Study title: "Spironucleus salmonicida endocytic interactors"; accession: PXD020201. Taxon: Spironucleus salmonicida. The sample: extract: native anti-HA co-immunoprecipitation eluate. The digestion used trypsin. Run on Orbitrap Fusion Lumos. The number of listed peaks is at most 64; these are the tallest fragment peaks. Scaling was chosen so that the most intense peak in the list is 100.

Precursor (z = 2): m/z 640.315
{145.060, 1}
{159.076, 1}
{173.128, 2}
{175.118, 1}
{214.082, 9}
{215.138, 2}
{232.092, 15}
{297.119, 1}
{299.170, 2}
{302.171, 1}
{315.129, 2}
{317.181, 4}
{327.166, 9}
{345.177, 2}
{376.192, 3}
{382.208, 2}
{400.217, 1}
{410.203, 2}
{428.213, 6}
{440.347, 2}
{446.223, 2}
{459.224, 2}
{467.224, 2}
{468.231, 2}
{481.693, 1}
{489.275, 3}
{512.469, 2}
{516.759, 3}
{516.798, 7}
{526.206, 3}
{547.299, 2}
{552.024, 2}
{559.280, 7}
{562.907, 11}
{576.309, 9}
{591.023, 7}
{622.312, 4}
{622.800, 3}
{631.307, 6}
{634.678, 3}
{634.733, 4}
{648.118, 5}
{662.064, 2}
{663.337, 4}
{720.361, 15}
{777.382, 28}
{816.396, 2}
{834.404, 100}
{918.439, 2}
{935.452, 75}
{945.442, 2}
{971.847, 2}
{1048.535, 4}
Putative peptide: SGSLTGGGSSLNSR
Probability: 99%
Runners-up: nothing close
Molecular formula: C49H86N18O22 | Monoisotopic mass: 1278.6164 Da | Taxon: Spironucleus salmonicida
Fragment assignments: 834.404 (y(9)), 935.452 (y(10)), 777.382 (y(8)), 720.361 (y(7)), 232.092 (b(3)), 214.082 (b(3)-H2O), 327.166 (b(4)-H2O), 576.309 (y(5)), 559.280 (y(5)-NH3), 428.213 (b(5)-H2O), 631.307 (parent-H2O 2+), 663.337 (y(6)), 1048.535 (y(11)), 317.181 (a(4)), 489.275 (y(4)), 376.192 (y(3)), 468.231 (y(10) 2+), 215.138 (int(LT)), 446.223 (b(5)), 345.177 (b(4)), 816.396 (y(9)-H2O), 459.224 (y(10)-H2O 2+), 175.118 (y(1)), 159.076 (int(TG)), 302.171 (int(SLT)), 145.060 (b(2))